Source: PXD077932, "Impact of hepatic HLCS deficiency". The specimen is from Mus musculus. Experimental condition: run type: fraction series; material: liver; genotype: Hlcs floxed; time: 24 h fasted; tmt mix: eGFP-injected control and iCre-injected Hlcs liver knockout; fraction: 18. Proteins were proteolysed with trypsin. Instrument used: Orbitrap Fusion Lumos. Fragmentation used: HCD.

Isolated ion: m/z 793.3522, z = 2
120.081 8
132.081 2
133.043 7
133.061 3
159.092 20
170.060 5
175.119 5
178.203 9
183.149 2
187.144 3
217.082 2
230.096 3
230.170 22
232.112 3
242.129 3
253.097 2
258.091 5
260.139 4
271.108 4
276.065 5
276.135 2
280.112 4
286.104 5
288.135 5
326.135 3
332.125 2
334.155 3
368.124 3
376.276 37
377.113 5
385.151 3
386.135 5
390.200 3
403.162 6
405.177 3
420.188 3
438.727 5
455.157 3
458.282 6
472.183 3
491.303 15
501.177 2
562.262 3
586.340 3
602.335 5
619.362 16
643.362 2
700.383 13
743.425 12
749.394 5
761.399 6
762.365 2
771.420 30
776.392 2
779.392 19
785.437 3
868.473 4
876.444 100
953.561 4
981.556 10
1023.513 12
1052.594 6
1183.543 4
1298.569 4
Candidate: WTDC[Carbamidomethyl]FPC[Carbamidomethyl]QDK[TMT6plex] - confident, 99%
Modified residues: carbamidomethylation on C4, carbamidomethylation on C7 and a TMT 6/10/11-plex tag on K10
Elemental formula: C66[13C]4H101N16[15N]O21S2
Intensity explained: 62%
Bonds covered: 8 of 9
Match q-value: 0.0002
Measured neutral mass: 1584.690 Da
Stretches of unproven order: W1-T2
Annotated peaks:
immonium F: 120.081
immonium C(cam): 133.043
immonium W: 159.092
int. TD: 217.082
int. PC[Carbamidomethyl]-CO: 230.096
intact tag: 230.170
int. PC[Carbamidomethyl]: 258.091
a2: 260.139
int. DC[Carbamidomethyl]: 276.065
b2: 288.135
y1: 376.276
int. TDC[Carbamidomethyl]: 377.113
b3-H2O: 385.151
b3: 403.162
y5^2: 438.727
y2: 491.303
int. PC[Carbamidomethyl]QD: 501.177
y3-NH3: 602.335
y3: 619.362
y4-NH3: 762.365
y4: 779.392
y5: 876.444
y6: 1023.513
y7: 1183.543
y8: 1298.569